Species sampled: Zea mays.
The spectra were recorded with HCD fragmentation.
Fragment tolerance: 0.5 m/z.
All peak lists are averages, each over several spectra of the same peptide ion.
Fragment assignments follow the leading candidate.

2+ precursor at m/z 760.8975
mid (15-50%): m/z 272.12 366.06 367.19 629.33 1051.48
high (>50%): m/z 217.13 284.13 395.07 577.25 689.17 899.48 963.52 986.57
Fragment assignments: 395.07 = y3 +M[Oxidation]TK; 963.52 = y9; 629.33 = b6
Top hit: IDELSALLAEAM[Oxidation]TK (tentative, 60%); else something else (tentative, 40%)